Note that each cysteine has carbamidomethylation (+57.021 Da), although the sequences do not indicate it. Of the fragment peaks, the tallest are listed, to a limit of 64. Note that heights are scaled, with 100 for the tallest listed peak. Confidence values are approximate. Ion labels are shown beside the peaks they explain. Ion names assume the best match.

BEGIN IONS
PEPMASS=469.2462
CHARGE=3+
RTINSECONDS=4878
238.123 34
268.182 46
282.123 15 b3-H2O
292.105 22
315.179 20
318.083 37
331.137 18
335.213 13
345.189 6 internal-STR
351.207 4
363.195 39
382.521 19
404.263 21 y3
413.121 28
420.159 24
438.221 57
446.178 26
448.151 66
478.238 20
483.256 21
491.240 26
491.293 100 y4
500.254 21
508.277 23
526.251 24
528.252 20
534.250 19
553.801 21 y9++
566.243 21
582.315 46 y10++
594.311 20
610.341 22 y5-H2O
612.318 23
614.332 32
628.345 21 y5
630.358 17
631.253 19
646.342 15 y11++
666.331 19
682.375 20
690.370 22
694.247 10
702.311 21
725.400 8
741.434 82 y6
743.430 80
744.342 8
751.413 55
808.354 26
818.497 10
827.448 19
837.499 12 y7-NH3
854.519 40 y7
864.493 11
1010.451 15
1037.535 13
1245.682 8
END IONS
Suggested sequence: NQGDHLLHSTRK
P(correct): 99%
Chemical formula: C58H96N22O19
Intensity explained: 27%
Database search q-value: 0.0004
Taxon: Escherichia coli
Precursor neutral mass: 1404.717 Da
Order not shown by the fragments: D4-H5, T10-K12

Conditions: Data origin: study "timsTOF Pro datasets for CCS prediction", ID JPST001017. In terms of species, the sample is from Escherichia coli. Sample details: run type: fraction series; extract: tryptic digest, SCX StageTip fractionation; fraction: SCX fraction 1. Proteins were cut into peptides with trypsin. Acquisition instrument: timsTOF Pro.